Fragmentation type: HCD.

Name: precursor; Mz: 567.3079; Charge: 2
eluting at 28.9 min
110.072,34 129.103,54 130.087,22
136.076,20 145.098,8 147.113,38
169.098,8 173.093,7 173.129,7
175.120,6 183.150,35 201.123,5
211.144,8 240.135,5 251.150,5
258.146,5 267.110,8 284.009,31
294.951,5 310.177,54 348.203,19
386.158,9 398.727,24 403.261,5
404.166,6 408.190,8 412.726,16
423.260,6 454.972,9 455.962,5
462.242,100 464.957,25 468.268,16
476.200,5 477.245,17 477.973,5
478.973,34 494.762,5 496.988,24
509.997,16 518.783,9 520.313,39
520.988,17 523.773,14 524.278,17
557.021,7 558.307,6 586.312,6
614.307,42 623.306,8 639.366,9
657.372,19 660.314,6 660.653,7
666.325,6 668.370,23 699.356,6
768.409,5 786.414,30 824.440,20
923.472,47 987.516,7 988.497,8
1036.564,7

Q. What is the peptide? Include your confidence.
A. PLHEHPLYK, very strong, 99%

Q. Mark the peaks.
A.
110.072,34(immonium H) 129.103,54(y1-H2O) 130.087,22(y1-NH3)
136.076,20(immonium Y) 145.098,8(n/a) 147.113,38(y1)
169.098,8(n/a) 173.093,7(n/a) 173.129,7(n/a)
175.120,6(n/a) 183.150,35(a2) 201.123,5(n/a)
211.144,8(b2) 240.135,5(n/a) 251.150,5(int(LH))
258.146,5(n/a) 267.110,8(int(HE)) 284.009,31(n/a)
294.951,5(n/a) 310.177,54(y2) 348.203,19(b3)
386.158,9(int(HEH-H2O)) 398.727,24(n/a) 403.261,5(n/a)
404.166,6(int(HEH)) 408.190,8(n/a) 412.726,16(b7++)
423.260,6(y3) 454.972,9(n/a) 455.962,5(n/a)
462.242,100(y7++) 464.957,25(n/a) 468.268,16(n/a)
476.200,5(n/a) 477.245,17(b4) 477.973,5(n/a)
478.973,34(n/a) 494.762,5(n/a) 496.988,24(n/a)
509.997,16(n/a) 518.783,9(y8++) 520.313,39(y4)
520.988,17(n/a) 523.773,14(n/a) 524.278,17(n/a)
557.021,7(n/a) 558.307,6(p-H2O++) 586.312,6(a5)
614.307,42(b5) 623.306,8(n/a) 639.366,9(n/a)
657.372,19(y5) 660.314,6(n/a) 660.653,7(n/a)
666.325,6(n/a) 668.370,23(n/a) 699.356,6(n/a)
768.409,5(y6-H2O) 786.414,30(y6) 824.440,20(b7)
923.472,47(y7) 987.516,7(b8) 988.497,8(n/a)
1036.564,7(y8)

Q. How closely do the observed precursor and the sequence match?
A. From the calculated m/z, 567.3087, an error of -1.5 ppm follows.

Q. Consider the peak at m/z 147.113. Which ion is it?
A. The signal at m/z 147.113 is annotated y1: the last residue (K), charge 1+.

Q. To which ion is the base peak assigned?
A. That peak, m/z 462.242, is y7++: the last 7 residues (HEHPLYK), charge 2+.